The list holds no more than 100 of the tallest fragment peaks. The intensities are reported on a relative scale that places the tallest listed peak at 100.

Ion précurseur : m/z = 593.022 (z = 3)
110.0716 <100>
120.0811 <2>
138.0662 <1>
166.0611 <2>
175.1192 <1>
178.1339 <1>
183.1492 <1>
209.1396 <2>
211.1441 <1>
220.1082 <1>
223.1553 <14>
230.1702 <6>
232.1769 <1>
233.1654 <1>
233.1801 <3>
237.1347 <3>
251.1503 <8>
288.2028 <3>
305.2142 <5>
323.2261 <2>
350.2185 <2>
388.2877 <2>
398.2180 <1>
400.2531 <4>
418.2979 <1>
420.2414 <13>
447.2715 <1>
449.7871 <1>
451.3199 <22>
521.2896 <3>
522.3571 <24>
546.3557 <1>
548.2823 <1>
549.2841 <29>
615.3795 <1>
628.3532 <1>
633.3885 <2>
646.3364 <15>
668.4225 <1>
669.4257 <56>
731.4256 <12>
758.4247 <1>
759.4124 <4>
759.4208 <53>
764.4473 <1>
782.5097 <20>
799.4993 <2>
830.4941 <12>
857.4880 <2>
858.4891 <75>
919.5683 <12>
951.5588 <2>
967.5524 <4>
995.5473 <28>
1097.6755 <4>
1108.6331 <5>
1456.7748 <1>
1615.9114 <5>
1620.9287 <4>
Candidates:
1. [TMTpro]-DEPLVHIFAK[TMTpro] (99%)
Molecular formula: C71[13C]14H135N15[15N]4O21 | Calculated monoisotopic mass: 1776.0431 Da | Matched intensity: 89% | Backbone bonds with an ion: 9 of 9 | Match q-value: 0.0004 | Protein match: Proteasome assembly chaperone 3 isoform X1 (PSMG3, A0A9F2WMG8) | Protein positions: 71-80 | Protein's organism: Python bivittatus
Peak labels: 110.07 immonium H; 120.08 immonium F; 183.15 internal PL-CO; 209.14 internal VH-CO; 211.14 internal PL; 223.16 internal HI-CO; 237.13 internal VH; 251.15 internal HI; 305.21 cleaved tag; 350.22 internal LVH; 398.22 internal HIF; 420.24 b(1); 447.27 internal PLVH; 451.32 y(1); 521.29 a(2); 522.36 y(2); 549.28 b(2); 628.35 b(8)++; 646.34 b(3); 669.43 y(3); 731.43 a(4); 759.42 b(4); 782.51 y(4); 830.49 a(5); 858.49 b(5); 919.57 y(5); 967.55 a(6); 995.55 b(6); 1108.63 b(7)

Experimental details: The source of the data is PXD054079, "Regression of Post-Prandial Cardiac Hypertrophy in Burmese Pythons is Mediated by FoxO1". This sample is of Python bivittatus origin. Recorded for this sample: material: heart ventricle tissue; mixed: pooled feeding timepoints (TMT multiplex). Protease for the digest: trypsin. The peptides were measured on Q Exactive HF-X. Multiply charged fragments may be listed at their singly charged m/z, since the data were charge-deconvoluted.